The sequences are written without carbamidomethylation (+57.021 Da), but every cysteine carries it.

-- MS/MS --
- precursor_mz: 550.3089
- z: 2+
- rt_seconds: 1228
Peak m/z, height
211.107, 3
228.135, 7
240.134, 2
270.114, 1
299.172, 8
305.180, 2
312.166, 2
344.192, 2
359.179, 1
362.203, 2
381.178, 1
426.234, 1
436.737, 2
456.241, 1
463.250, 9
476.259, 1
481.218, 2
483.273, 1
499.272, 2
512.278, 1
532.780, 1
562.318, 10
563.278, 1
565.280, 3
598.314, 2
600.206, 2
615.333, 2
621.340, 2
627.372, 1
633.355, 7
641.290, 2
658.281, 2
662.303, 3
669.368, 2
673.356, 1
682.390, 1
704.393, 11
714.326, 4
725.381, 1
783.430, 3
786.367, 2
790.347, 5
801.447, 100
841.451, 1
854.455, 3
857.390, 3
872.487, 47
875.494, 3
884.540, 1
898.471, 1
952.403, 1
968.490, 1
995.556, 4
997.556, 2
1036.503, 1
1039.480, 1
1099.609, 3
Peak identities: y3 305.18; y4 362.20; y5 463.25; y6 562.32; y7 633.36; y8 704.39; y9 801.45; y10 872.49; b2 228.14; b3 299.17; y4-H2O 344.19; y9-H2O 783.43; b2-NH3 211.11; precursor 1099.61; int. APA 240.13
Best match: NIAPAAVTGTGK
Reliability: 99%
Other contenders: none close
PTMs: none; Formula: C47H82N14O16; Bonds covered: 8 of 11; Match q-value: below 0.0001; Neutral mass: 1098.603 Da; Order not shown by the fragments: N1-I2, T10-K12

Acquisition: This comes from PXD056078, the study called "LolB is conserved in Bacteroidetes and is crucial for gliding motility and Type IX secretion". The sample derives from Flavobacterium johnsoniae. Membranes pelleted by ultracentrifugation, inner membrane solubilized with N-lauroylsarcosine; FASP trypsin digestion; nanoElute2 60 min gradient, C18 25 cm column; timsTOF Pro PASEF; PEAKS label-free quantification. Proteins were subjected to digestion with trypsin. Mass spectrometer used: timsTOF Pro.